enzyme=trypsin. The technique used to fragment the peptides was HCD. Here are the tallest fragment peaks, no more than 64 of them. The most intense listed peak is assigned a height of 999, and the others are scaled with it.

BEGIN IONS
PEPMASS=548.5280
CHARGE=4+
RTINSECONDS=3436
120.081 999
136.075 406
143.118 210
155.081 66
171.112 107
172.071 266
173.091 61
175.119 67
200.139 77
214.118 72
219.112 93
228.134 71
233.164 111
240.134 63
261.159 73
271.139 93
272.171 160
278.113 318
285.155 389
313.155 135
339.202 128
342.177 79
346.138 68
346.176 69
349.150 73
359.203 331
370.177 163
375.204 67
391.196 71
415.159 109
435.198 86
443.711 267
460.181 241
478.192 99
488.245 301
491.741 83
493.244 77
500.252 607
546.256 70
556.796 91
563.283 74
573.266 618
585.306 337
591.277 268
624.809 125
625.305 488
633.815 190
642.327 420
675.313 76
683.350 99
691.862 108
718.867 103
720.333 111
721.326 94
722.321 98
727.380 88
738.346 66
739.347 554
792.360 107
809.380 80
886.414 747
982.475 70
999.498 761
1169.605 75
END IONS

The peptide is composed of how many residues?
19 amino acid residues.

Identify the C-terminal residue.
Arginine, R.

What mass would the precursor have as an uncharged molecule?
From (m/z − 1.00728) × 4 we get 2190.083 Da.

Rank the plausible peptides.
EAYNLFAVNGILFNHESPR
Confidence: confident, 99%

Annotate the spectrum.
imm F: 120.081
y8+: 999.498
y7+: 886.414
b5-H2O+: 573.266
y8++: 500.252
y6+: 739.347
y5+: 625.305
y11++: 642.327
imm Y: 136.075
internal-AVN: 285.155
y10++: 585.306
y3+: 359.203
internal-YN: 278.113
y4+: 488.245
b5+: 591.277
y7++: 443.711
internal-NG: 172.071
b4-H2O+: 460.181
internal-AV-CO: 143.118
y11-NH3++: 633.815
y6++: 370.177
y2+: 272.171
y5++: 313.155
internal-LF-CO: 233.164
b6-H2O+: 720.333
y12++: 691.862
b7-NH3+: 792.360
internal-AV: 171.112
y13-NH3++: 718.867
y12-NH3++: 683.350
b4+: 478.192
y6-NH3+: 722.321
internal-VNG: 271.139
internal-FA: 219.112
y9++: 556.796
y13++: 727.380
y7-NH3++: 435.198
y8-NH3++: 491.741
b7+: 809.380
y3-NH3+: 342.177
internal-NL-CO: 200.139
y10+: 1169.605
a5+: 563.283
internal-LF: 261.159
internal-AYN: 349.150
internal-VN: 214.118
internal-YNL: 391.196
internal-NL: 228.134
y8-NH3+: 982.475
b3-H2O+: 346.138
y1+: 175.119
internal-NLF: 375.204
b6+: 738.346
a2+: 173.091

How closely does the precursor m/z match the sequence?
A theoretical m/z of 548.5287 puts the error at -1.3 ppm.

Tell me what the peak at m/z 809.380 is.
It is b7+ at m/z 809.380: the first 7 residues (EAYNLFA), charge 1+.

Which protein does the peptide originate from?
GDP-mannose 4,6 dehydratase (GMDS, O60547), residues 195 to 213.